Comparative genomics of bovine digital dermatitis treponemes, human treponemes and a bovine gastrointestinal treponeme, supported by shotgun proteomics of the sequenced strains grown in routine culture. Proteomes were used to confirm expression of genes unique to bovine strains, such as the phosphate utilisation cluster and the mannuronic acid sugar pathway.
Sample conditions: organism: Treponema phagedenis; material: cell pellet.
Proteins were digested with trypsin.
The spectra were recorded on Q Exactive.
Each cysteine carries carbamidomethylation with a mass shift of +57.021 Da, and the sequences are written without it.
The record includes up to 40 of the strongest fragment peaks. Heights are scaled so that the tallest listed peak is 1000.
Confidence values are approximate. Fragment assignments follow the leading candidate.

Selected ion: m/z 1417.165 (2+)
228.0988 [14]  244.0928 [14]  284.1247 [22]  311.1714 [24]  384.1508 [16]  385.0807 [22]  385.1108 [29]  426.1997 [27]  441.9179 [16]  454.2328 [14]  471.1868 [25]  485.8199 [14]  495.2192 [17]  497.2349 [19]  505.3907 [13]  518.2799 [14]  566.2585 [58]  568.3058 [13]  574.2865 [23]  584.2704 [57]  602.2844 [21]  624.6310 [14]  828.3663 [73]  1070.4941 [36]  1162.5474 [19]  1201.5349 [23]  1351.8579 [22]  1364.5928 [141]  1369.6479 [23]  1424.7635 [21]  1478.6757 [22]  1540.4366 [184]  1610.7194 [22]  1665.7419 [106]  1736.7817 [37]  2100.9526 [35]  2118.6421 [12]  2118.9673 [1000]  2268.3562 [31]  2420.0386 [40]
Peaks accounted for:
* 828.3663 = y7
* 1070.4941 = y9
* 1201.5349 = y10
* 1364.5928 = y11
* 1665.7419 = y14
* 1736.7817 = y15
* 2118.9673 = y19
* 244.0928 = b3
* 602.2844 = b7
* 2100.9526 = y19-18
* 426.1997 = b5-18
* 584.2704 = b7-18
* 574.2865 = a7
* 284.1247 = PGE internal
* 454.2328 = PGEVA internal
Rank 1: EGGLSSAIPGEVAGMLYMLENYGTMSR
How sure: high
Chemical formula: C121H193N31O41S3; Monoisotopic mass: 2832.3132 Da; Share of listed intensity explained: 70%; Bonds covered: 9 of 26; Measured neutral mass: 2832.315 Da